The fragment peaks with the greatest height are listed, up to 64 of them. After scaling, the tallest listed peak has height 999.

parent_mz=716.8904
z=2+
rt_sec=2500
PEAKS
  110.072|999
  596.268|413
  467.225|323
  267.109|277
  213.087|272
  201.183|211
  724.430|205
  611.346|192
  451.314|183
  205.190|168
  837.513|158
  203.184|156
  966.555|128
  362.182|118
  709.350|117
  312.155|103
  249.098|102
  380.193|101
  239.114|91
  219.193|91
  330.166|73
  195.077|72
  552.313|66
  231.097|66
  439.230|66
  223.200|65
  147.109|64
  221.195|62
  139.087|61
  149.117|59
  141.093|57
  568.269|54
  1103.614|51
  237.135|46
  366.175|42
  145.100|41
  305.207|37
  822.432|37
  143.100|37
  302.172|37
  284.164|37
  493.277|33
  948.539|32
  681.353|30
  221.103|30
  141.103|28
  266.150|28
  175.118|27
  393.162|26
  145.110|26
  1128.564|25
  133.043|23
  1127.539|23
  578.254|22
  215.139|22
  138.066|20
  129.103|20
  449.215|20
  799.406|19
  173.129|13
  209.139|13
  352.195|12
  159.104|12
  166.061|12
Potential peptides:
- (ac)-STVHEILC(cam)K(itraq8), probability 99%
PTMs: acetylation on the N-terminus, carbamidomethylation on C8 and an iTRAQ 8-plex tag on K9; Error: -2.5 ppm; Bonds covered: 7 of 8; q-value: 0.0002; Precursor neutral mass: 1431.766 Da; Residues the ladder does not order: S1-T2
What each peak is:
110.072 H immonium
596.268 b5
467.225 b4
267.109 internal HE
213.087 b2-H2O
724.430 y3
611.346 y2
451.314 y1
837.513 y4
966.555 y5
362.182 internal HEI-H2O
709.350 b6
312.155 b3-H2O
249.098 internal HE-H2O
380.193 internal HEI
239.114 internal HE-CO
330.166 b3
552.313 y6(2+)
231.097 b2
439.230 a4
568.269 a5
1103.614 y6
237.135 internal VH
366.175 internal VHE
822.432 b7
302.172 a3
493.277 internal HEIL
948.539 y5-H2O
681.353 a6
133.043 C(cam) immonium
578.254 b5-H2O
449.215 b4-H2O
209.139 internal VH-CO

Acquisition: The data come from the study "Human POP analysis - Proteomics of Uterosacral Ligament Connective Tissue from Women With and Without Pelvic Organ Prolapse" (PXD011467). The biological source of the sample is Homo sapiens. Sample conditions: material: uterosacral ligament connective tissue. The sample was digested using trypsin. Measurements were performed with Q Exactive as the instrument.